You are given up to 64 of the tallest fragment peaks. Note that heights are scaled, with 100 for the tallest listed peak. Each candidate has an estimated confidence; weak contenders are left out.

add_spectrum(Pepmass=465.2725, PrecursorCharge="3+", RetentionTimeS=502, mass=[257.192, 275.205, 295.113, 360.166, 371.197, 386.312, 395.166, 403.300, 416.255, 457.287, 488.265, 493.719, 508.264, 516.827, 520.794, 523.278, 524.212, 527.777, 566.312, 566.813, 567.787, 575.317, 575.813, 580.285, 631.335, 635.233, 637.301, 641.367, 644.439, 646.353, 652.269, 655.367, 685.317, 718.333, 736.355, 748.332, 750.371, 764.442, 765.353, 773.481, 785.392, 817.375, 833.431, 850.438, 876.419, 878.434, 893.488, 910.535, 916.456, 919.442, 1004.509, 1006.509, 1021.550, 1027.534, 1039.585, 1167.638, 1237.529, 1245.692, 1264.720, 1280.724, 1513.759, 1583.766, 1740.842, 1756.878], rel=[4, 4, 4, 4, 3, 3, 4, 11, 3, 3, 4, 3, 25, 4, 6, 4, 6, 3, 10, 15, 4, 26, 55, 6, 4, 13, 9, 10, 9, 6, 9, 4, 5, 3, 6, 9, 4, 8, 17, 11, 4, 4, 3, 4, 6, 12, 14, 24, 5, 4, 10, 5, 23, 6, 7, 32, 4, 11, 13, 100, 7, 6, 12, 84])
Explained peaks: y2 = 275.21, y3 = 403.30, y5 = 644.44, y6 = 773.48, y7 = 910.54, y8 = 1039.59, y9 = 1167.64, y10 = 1280.72, b6 = 750.37, b7 = 878.43, y9-H2O++ = 575.32, y9-NH3++ = 575.81, a7 = 850.44, int(QEH) = 395.17
What it could be:
- ILQEHEQIKKK [firm, 99%]
Molecular formula: C62H108N18O18
Error: -9.5 ppm
Intensity explained: 41%
Backbone bonds with an ion: 9 of 10
Species: Homo sapiens
Precursor neutral mass: 1392.796 Da

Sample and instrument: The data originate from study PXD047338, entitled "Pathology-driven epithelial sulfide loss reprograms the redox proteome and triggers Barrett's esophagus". The sample originates from Homo sapiens. Recorded for this sample: material: esophageal biopsy. Protein digestion was performed with trypsin. For these measurements the instrument was timsTOF Pro 2.